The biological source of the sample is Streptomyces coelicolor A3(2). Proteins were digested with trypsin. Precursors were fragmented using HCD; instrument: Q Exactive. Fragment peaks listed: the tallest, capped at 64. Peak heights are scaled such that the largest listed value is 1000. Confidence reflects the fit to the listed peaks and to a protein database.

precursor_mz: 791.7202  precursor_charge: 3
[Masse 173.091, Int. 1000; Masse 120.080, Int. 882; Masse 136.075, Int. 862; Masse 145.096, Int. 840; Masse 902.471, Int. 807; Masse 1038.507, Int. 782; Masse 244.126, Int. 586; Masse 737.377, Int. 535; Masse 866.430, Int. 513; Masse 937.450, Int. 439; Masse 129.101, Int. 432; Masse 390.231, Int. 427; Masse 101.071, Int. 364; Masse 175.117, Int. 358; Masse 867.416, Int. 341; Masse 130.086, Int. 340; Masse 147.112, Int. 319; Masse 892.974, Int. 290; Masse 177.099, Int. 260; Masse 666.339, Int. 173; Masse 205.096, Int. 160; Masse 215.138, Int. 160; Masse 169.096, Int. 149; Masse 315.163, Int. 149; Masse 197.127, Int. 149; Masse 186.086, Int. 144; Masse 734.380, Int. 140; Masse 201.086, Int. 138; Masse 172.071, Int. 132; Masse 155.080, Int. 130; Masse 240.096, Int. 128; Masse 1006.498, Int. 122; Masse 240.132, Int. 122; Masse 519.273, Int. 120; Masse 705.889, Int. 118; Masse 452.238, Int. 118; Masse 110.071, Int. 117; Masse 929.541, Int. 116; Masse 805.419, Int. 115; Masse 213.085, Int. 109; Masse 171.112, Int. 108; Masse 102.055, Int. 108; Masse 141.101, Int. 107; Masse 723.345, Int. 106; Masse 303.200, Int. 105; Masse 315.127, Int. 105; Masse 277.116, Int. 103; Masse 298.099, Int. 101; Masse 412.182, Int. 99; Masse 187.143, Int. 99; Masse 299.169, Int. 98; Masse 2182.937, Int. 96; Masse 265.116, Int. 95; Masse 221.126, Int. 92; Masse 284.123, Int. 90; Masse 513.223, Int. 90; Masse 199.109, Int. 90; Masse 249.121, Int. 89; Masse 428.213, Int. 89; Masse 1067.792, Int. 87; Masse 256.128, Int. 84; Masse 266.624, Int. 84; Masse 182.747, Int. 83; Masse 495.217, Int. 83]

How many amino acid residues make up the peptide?
Residue count: 23.

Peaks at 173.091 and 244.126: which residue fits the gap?
Subtraction gives 71.035, which matches the residue mass of alanine (A) (71.037).

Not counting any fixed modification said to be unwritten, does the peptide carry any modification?
Nope.

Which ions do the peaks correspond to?
173.09 b2 | 120.08 Imm-F | 136.08 Imm-Y | 145.10 a2 | 1038.51 y10 | 244.13 b3 | 737.38 y7 | 866.43 y8 | 937.45 y9 | 129.10 y1-H2O | 390.23 y4 | 101.07 Imm-Q | 130.09 y1-NH3 | 147.11 y1 | 666.34 y6 | 215.14 int TL | 315.16 b4 | 197.13 int TL-H2O | 186.09 int GQ | 201.09 int AE | 155.08 b2-H2O | 519.27 y5 | 171.11 int LG | 102.06 Imm-E | 303.20 y3 | 315.13 int GQE | 277.12 int FE | 187.14 int TL-CO | 299.17 int LGQ | 265.12 int YT | 513.22 b6-H2O | 249.12 int FE-CO | 428.21 int LGQE

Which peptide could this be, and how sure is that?
#1 TAAASEYTLGQEITAEAFESGVK, 90%

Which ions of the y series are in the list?
y1, y3, y4, y5, y6, y7, y8, y9 and y10.

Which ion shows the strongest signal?
The ion observed at m/z 173.091 is b2. It represents the first 2 residues (TA), charge 1+.

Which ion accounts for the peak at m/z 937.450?
The peak at m/z 937.450 belongs to y9, i.e. the last 9 residues (AEAFESGVK), charge 1+.

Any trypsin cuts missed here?
There are none.